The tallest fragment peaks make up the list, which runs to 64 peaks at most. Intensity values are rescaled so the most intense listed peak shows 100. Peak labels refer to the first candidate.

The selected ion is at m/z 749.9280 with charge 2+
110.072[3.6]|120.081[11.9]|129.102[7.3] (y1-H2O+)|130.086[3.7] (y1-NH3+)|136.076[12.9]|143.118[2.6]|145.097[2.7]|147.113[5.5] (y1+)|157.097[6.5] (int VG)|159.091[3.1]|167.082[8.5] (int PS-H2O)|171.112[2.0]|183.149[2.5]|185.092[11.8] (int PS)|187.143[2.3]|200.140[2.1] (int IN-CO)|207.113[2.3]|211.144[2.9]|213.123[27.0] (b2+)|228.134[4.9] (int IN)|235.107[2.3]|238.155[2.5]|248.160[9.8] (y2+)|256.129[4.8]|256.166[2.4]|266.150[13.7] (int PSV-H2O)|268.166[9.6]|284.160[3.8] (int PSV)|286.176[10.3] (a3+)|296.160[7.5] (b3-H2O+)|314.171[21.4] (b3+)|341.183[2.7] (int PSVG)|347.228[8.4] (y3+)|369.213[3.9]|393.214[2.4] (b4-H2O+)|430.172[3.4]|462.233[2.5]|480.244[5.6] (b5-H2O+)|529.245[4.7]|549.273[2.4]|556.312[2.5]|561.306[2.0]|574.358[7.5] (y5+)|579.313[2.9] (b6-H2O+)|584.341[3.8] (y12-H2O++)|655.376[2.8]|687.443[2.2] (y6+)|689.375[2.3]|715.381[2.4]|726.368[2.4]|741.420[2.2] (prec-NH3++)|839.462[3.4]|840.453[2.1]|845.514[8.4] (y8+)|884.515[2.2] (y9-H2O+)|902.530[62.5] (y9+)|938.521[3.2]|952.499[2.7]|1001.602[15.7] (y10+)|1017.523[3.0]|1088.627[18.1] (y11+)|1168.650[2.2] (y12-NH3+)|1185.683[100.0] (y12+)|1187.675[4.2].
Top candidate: (+27.99)-LATPSVGGTINIVTK, probability 85%
Elemental formula: C66H115N17O22
Monoisotopic mass: 1497.8403 Da
Error: +0.8 ppm
Cleavages seen: 11 of 14
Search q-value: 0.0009
Measured neutral mass: 1497.841 Da
Residues whose order the peaks leave open: L1-A2, G8-T9, N11-I12

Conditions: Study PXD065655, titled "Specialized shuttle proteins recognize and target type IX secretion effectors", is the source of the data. Sample source (organism): Flavobacterium johnsoniae. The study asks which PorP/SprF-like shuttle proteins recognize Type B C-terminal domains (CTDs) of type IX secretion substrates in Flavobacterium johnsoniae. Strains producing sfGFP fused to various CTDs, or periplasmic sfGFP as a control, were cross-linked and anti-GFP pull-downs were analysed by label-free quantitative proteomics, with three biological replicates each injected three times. Sample details: strain: CJ1827 (streptomycin-resistant derivative of ATCC 17061); material: cell lysate; medium: Casitone Yeast Extract (CYE); extract: anti-GFP co-immunoprecipitation after DSSO cross-linking. enzyme=trypsin. MS instrument: Q Exactive Plus. Processing: isotope clusters collapsed and converted to charge 1; other peaks left as measured.